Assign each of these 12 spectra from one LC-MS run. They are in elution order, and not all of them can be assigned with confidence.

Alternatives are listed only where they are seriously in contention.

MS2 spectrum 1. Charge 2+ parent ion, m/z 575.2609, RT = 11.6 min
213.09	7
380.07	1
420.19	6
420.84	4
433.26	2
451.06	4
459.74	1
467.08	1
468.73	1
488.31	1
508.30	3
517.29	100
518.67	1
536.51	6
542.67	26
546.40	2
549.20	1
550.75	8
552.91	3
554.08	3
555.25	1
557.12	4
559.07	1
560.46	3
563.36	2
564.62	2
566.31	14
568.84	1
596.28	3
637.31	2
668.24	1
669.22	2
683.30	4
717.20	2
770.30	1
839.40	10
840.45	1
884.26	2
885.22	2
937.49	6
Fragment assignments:
y2 +PP	213.09
y3 +S(ph)	380.07
y5 +SS	554.08
b2 +(tmtpro)-QY	596.28
b3 +S	683.30
b5 +SS(ph)	937.49
b5-H3PO4	839.40
precursor-H2O^2	566.31
y5 isotope	555.25
b5-H3PO4 isotope	840.45
Best match: (tmtpro)-QYSSS(ph)PP
Conf.: 98%
Share of listed intensity explained: 21% | Neutral mass: 1148.507 Da

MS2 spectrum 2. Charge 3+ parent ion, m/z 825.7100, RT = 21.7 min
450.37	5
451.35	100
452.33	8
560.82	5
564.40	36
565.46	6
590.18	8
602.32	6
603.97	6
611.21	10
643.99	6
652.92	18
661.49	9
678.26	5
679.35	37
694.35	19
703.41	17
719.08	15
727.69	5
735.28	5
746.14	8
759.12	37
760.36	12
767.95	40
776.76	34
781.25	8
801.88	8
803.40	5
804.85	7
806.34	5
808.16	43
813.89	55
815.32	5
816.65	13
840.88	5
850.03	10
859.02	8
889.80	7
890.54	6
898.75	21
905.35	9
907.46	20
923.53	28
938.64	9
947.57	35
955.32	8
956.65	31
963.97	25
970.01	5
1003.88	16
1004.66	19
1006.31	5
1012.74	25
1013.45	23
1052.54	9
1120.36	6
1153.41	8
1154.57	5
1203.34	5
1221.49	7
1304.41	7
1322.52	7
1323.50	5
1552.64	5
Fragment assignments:
y1 +K(tmtpro)	451.35
y2 +L	564.40
y3 +D	679.35
y4 +E	808.16
y6 +ED	1052.54
y7 +T	1153.41
y9^2 +TT	678.26
y10^2 +N	735.28
y11^2 +C(cam)	815.32
y12^2 +S	859.02
b4	759.12
b6 +SC(cam)	1006.31
b7 +N	1120.36
b8 +T	1221.49
b8^2	611.21
b9 +T	1322.52
b11 +TE	1552.64
b11^2	776.76
b13^2 +DE	898.75
b14^2 +D	956.65
b15^2 +L	1012.74
y5-H2O	905.35
y11-H2O^2	806.34
b8-H2O	1203.34
b9-H2O	1304.41
b9-H2O^2	652.92
b10-H2O^2	703.41
b11-H3PO4^2	727.69
b11-H2O^2	767.95
b13-H2O^2	889.80
b14-H3PO4^2	907.46
b14-H2O^2	947.57
b15-H3PO4^2	963.97
b15-H2O^2	1003.88
b13-H3PO4^2 or y12-H2O^2	850.03
y5 or y13^2	923.53
y1 isotope	452.33
y2 isotope	565.46
y7 isotope	1154.57
b9 isotope	1323.50
Best match: (tmtpro)-GS(ph)TESC(cam)NTTTEDEDLK(tmtpro)
Conf.: 65%
Close rivals: (tmtpro)-GST(ph)ESC(cam)NTTTEDEDLK(tmtpro) (confidence 30%)
Neutral mass: 2474.108 Da

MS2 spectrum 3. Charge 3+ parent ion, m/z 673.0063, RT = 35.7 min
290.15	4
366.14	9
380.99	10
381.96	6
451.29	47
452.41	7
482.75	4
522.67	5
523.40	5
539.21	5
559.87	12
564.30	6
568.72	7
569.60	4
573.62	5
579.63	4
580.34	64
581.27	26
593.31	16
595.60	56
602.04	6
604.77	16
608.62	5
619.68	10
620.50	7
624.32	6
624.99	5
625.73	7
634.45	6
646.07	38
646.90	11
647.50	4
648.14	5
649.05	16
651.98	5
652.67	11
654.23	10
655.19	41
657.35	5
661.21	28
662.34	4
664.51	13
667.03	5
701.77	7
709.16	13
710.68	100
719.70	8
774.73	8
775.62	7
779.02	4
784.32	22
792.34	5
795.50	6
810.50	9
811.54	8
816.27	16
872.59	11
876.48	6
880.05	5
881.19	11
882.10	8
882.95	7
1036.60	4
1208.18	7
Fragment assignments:
y1 +K(tmtpro)	451.29
y2 +E	580.34
y3 +E	709.16
y4 +T	810.50
b7^2	568.72
b9^2 +AT	655.19
b11^2 +EE	784.32
y6-H3PO4^2	482.75
y7-H3PO4^2	564.30
b7-H2O^2	559.87
b8-H2O^2	595.60
b9-H2O^2	646.07
b10-H2O^2	710.68
b11-H2O^2	774.73
y1 isotope	452.41
y2 isotope	581.27
Best match: (tmtpro)-GSITEYT(ph)ATEEK(tmtpro)
Conf.: 40%
Close rivals: (tmtpro)-GSITEY(ph)TATEEK(tmtpro) (confidence 25%); (tmtpro)-GS(ph)ITEYTATEEK(tmtpro) (confidence 20%); (tmtpro)-GSIT(ph)EYTATEEK(tmtpro) (confidence 15%)
Neutral mass: 2015.997 Da

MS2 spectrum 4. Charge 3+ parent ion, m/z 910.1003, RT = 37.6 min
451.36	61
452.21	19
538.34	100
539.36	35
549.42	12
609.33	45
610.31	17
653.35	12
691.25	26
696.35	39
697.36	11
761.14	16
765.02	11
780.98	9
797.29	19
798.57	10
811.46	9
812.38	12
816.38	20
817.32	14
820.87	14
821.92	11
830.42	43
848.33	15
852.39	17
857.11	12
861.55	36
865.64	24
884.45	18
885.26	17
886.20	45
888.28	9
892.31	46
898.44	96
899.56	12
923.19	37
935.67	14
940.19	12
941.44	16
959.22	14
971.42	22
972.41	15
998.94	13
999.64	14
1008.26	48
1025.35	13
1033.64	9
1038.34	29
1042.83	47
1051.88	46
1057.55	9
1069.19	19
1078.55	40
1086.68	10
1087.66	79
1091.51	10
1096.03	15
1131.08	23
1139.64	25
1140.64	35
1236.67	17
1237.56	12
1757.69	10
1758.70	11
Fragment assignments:
y1 +K(tmtpro)	451.36
y2 +S	538.34
y3 +A	609.33
y4 +S	696.35
y5 +T	797.29
y6 +S	884.45
y7 +S	971.42
y17^2	1038.34
b3 +(tmtpro)-SFN	653.35
b4 +Y	816.38
b7 +SPS	1087.66
b13	1757.69
b14^2 +S	923.19
b19^2	1139.64
y13-H2O^2	812.38
b12-H3PO4^2	780.98
b16-H2O^2	1008.26
y1 isotope	452.21
y3 isotope	610.31
y4 isotope	697.36
y7 isotope	972.41
b13 isotope	1758.70
Best match: (tmtpro)-SFNYSPSSS(ph)TSEVSSTSASK(tmtpro)
Conf.: 25%
Close rivals: (tmtpro)-SFNYSPSS(ph)STSEVSSTSASK(tmtpro) (confidence 20%); (tmtpro)-SFNYSPSSSTS(ph)EVSSTSASK(tmtpro) (confidence 15%); (tmtpro)-SFNYS(ph)PSSSTSEVSSTSASK(tmtpro) (confidence 15%)
Neutral mass: 2727.279 Da

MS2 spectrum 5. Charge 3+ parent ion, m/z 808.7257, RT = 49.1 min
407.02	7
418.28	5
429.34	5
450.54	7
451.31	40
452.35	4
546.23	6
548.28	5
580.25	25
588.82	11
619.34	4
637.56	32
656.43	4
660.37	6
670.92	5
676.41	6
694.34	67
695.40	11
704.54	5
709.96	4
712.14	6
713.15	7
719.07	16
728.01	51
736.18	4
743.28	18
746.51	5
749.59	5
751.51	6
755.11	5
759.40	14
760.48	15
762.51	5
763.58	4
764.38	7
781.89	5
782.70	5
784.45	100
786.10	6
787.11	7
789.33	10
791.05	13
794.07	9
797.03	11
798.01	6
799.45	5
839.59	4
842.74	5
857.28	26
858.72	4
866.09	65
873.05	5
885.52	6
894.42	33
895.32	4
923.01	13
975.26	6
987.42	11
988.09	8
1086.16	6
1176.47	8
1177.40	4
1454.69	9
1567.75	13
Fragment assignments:
y1 +K(tmtpro)	451.31
y2 +E	580.25
y3 +G	637.56
y4 +G	694.34
y5^2 +Y	429.34
y9^2	746.51
b1 +(tmtpro)-I	418.28
b2 +Q	546.23
b3 +N	660.37
b7	1176.47
b7^2	588.82
b9 +YD	1454.69
b9^2	728.01
b10 +L	1567.75
b10^2	784.45
b11^2 +Y	866.09
b12^2 +G	894.42
b13^2 +G	923.01
b14^2 +E	987.42
y3-H2O	619.34
y4-H2O	676.41
b4-H2O	743.28
b9-H2O^2	719.07
b12-H2O^2	885.52
y1 isotope	452.35
y4 isotope	695.40
b7 isotope	1177.40
Best match: (tmtpro)-IQNTGDY(ph)YDLYGGEK(tmtpro)
Conf.: 90%
Close rivals: (tmtpro)-IQNT(ph)GDYYDLYGGEK(tmtpro) (confidence 5%)
Share of listed intensity explained: 69% | Neutral mass: 2423.155 Da

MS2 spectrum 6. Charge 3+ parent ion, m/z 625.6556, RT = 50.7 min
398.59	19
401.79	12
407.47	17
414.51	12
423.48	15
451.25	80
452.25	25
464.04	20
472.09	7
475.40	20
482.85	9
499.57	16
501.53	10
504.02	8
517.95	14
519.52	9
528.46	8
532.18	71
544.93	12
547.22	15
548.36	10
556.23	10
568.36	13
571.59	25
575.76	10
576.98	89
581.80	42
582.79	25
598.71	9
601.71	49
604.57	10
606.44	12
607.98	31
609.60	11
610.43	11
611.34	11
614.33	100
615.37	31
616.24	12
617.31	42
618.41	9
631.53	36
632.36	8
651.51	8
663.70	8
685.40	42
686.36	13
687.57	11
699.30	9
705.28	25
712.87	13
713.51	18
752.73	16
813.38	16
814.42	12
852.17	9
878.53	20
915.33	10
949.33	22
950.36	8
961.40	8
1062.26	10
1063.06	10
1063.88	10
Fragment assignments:
y1 +K(tmtpro)	451.25
y2 +Y	614.33
y3 +A	685.40
y4 +Q	813.38
y8^2	601.71
b6	949.33
b6^2	475.40
b7^2 +I	532.18
b9^2 +QA	631.53
b10^2 +Y	712.87
b7-H3PO4^2	482.85
y1 isotope	452.25
y2 isotope	615.37
y3 isotope	686.36
b6 isotope	950.36
Best match: (tmtpro)-SDS(ph)GFAIQAYK(tmtpro)
Conf.: 55%
Close rivals: (tmtpro)-S(ph)DSGFAIQAYK(tmtpro) (confidence 45%)
Neutral mass: 1873.945 Da

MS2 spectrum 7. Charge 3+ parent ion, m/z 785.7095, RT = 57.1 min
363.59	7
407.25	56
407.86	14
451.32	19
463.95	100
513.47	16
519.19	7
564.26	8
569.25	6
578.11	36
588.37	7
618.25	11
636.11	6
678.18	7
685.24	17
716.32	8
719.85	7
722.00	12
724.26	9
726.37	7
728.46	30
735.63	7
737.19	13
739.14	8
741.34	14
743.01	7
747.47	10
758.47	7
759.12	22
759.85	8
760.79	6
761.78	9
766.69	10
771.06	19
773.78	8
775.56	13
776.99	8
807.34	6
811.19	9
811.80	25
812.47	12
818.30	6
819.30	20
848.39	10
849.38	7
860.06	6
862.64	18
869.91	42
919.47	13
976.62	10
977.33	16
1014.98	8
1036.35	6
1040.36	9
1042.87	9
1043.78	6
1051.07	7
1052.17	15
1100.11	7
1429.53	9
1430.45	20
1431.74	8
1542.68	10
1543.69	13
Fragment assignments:
y1 +K(tmtpro)	451.32
y2 +H	588.37
y3 +Q	716.32
y4^2 +P	407.25
y5^2 +L	463.95
y6^2 +V	513.47
y7^2 +E	578.11
y9^2 +TV	678.18
y10^2 +D	735.63
y11^2 +S(ph)	819.30
y12^2 +T	869.91
y13^2 +V	919.47
y14^2 +D	976.62
y15^3 +T	685.24
y16^3 +E	728.46
b4	519.19
b5 +V	618.25
b12	1429.53
b13 +L	1542.68
y10-H2O^2	726.37
y16-H3PO4^2	1042.87
Best match: (ac)-METDVTS(ph)DTVEVLPQHK(tmtpro)
Conf.: 50%
Close rivals: (ac)-METDVTSDT(ph)VEVLPQHK(tmtpro) (confidence 35%); (ac)-METDVT(ph)SDTVEVLPQHK(tmtpro) (confidence 15%)
Neutral mass: 2354.107 Da

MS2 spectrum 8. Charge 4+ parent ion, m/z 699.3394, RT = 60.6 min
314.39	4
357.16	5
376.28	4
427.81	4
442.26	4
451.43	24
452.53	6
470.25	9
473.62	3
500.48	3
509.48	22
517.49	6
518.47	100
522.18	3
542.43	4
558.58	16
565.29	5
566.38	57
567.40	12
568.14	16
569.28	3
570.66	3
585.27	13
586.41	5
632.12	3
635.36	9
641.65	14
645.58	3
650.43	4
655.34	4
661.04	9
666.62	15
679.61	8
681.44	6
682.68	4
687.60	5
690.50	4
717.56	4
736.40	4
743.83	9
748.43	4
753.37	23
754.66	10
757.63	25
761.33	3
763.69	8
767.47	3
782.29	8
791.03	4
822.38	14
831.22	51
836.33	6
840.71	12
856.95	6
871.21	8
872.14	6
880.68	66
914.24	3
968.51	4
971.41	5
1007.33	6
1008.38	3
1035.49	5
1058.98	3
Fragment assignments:
y1 +K(tmtpro)	451.43
y2 +D	566.38
y3 +L	679.61
y7	1035.49
y7^2	518.47
y8^2 +V	568.14
y9^2 +F	641.65
y11^2 +DE	763.69
y14^2 +DGE	914.24
b1 +(tmtpro)-A	376.28
b4 +S(ph)PI	753.37
b6 +TN	968.51
b9^2 +DGE	635.36
b11^2 +DE	757.63
b12^2 +F	831.22
b13^2 +V	880.68
y11-H2O^2	754.66
b3-H3PO4	542.43
b12-H3PO4^2	782.29
y1 isotope	452.53
y2 isotope	567.40
Best match: (tmtpro)-AS(ph)PITNDGEDEFVPSDGLDK(tmtpro)
Conf.: 98%
Share of listed intensity explained: 63% | Neutral mass: 2793.328 Da

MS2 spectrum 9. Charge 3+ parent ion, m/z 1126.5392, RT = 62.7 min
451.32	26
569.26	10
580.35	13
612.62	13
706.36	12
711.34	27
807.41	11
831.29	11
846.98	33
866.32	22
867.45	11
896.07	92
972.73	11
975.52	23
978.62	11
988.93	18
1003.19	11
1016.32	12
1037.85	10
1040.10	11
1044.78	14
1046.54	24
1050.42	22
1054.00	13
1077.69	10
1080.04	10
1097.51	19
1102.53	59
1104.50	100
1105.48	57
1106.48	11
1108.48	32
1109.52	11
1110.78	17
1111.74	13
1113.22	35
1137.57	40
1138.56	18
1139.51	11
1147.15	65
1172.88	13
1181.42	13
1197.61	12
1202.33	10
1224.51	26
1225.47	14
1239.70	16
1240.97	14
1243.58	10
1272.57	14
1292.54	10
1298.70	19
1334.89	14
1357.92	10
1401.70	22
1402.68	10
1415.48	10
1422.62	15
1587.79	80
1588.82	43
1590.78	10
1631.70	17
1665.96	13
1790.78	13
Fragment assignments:
y1 +K(tmtpro)	451.32
y7	1181.42
y9 +LQ	1422.62
y13	1790.78
y13^2	896.07
y15^2 +GE	988.93
y18^2 +PAE	1137.57
y19^2 +E	1202.33
b4	711.34
b6 +TY	975.52
b7 +E	1104.50
b9 +PA	1272.57
b10 +E	1401.70
b12 +GE	1587.79
b16^2	978.62
b19^2 +LQM(ox)	1172.88
y4-H3PO4	706.36
y5-H3PO4	807.41
y8-NH3	1292.54
y13-H3PO4^2	846.98
y17-H3PO4^2	1040.10
y17-H2O^2	1080.04
y22-H3PO4^2	1334.89
b7 isotope	1105.48
b10 isotope	1402.68
b12 isotope	1588.82
Best match: (tmtpro)-GSYVTYEPAEGEPSAILQM(ox)ETDS(ph)AK(tmtpro)
Conf.: 75%
Close rivals: (tmtpro)-GSYVTYEPAEGEPSAILQM(ox)ET(ph)DSAK(tmtpro) (confidence 25%)
Neutral mass: 3376.596 Da

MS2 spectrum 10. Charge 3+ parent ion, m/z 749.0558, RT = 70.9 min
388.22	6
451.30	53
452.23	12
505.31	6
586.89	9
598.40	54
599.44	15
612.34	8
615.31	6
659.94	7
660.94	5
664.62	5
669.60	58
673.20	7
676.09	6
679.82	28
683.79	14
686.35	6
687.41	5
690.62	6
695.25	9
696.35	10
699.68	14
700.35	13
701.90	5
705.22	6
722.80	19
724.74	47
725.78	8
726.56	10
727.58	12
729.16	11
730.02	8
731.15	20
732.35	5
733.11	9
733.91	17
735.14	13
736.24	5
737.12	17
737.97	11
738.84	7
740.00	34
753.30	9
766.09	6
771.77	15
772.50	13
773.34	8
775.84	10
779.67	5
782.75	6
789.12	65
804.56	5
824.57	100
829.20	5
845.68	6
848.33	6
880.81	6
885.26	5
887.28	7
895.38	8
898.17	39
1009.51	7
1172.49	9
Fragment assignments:
y1 +K(tmtpro)	451.30
y2 +F	598.40
y3 +A	669.60
y10^2	676.09
b3 +(tmtpro)-T(ph)PI	696.35
b5 +QA	895.38
b7 +GG	1009.51
b7^2	505.31
b8 +Y	1172.49
b8^2	586.89
b9^2 +G	615.31
b10^2 +E	679.82
b11^2 +F	753.30
b12^2 +A	789.12
b14^2 +AF	898.17
b4-H3PO4	726.56
b12-H3PO4^2	740.00
y12^2 or b13-H3PO4^2	775.84
b13^2 or b4	824.57
y1 isotope	452.23
y2 isotope	599.44
Best match: (tmtpro)-T(ph)PIQAGGYGEFAAFK(tmtpro)
Conf.: 95%
Share of listed intensity explained: 57% | Neutral mass: 2244.146 Da

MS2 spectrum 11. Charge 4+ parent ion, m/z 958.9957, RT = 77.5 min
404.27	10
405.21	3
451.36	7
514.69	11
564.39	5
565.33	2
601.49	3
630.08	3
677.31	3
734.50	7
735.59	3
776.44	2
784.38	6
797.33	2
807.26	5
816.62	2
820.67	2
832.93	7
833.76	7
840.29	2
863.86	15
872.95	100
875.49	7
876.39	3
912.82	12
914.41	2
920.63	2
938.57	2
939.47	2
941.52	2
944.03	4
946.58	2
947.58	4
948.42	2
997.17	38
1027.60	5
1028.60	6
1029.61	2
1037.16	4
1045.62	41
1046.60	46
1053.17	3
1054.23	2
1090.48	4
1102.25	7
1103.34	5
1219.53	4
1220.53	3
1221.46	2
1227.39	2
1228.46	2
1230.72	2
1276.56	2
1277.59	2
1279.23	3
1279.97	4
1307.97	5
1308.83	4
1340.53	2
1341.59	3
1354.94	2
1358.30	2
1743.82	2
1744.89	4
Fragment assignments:
y1 +K(tmtpro)	451.36
y2 +I	564.39
y4 +GL	734.50
y7 +PPV	1027.60
y7^2	514.69
y13^2	832.93
y16^2 +APC(cam)	997.17
y17^2 +P	1045.62
y18^2 +L	1102.25
y21^2 +PEQ	1279.23
b1 +(tmtpro)-V	404.27
b5	776.44
b6 +V	875.49
b9 +GGT	1090.48
b10 +E	1219.53
b11 +G	1276.56
b15	1743.82
y5-NH3	816.62
y14-H3PO4^2	863.86
y18-H3PO4^2	1053.17
b17-H2O^2	947.58
y14^2 or y15-H3PO4^2	912.82
b1 isotope	405.21
y2 isotope	565.33
b6 isotope	876.39
b10 isotope	1220.53
b11 isotope	1277.59
Best match: (tmtpro)-VPM(ox)AGVGGTEGPEQLPAPC(cam)PSQTGS(ph)PPVGLIK(tmtpro)
Conf.: 75%
Close rivals: (tmtpro)-VPM(ox)AGVGGTEGPEQLPAPC(cam)PS(ph)QTGSPPVGLIK(tmtpro) (confidence 15%); (tmtpro)-VPM(ox)AGVGGTEGPEQLPAPC(cam)PSQT(ph)GSPPVGLIK(tmtpro) (confidence 10%)
Neutral mass: 3831.954 Da

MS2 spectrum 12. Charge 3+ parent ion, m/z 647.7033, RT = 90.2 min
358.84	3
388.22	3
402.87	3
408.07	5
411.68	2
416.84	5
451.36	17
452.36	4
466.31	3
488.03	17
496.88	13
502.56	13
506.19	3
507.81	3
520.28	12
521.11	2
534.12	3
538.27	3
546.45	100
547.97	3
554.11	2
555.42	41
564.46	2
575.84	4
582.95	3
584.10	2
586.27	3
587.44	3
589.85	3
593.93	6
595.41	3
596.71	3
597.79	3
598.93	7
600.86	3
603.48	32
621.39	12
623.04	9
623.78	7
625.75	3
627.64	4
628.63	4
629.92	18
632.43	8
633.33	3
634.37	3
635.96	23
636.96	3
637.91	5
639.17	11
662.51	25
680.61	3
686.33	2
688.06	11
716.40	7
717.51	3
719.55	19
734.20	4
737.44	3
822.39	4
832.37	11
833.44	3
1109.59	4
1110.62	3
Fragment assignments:
y1 +K(tmtpro)	451.36
y3 +TS(ph)	719.55
y4 +L	832.37
b5	822.39
b8 +STV	1109.59
b8^2	555.42
b10^2 +LT	662.51
y2-H3PO4	520.28
y3-H3PO4	621.39
b7-H2O^2	496.88
b8-H2O^2	546.45
y2-H3PO4 isotope	521.11
b8 isotope	1110.62
Best match: (tmtpro)-FLASVSTVLTS(ph)K(tmtpro)
Conf.: 45%
Close rivals: (tmtpro)-FIASVSTVLTS(ph)K(tmtpro) (confidence 45%); (tmtpro)-FLASVSTVLT(ph)SK(tmtpro) (confidence 10%)
Neutral mass: 1940.088 Da

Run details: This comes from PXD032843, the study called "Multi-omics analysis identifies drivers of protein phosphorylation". The sample was sourced from Mus musculus. Sample details: strain: Collaborative Cross strains (mixed in multiplex); material: kidney; treatment: fasted 6 hours; extract: Fe-NTA phosphopeptide enrichment; multiplexed samples: male and female mice of 58 Collaborative Cross strains plus pooled reference. The sample was digested using Lys-C. Note that fragmentation was by CID. Low-resolution MS/MS; allow 0.5 m/z on fragment masses.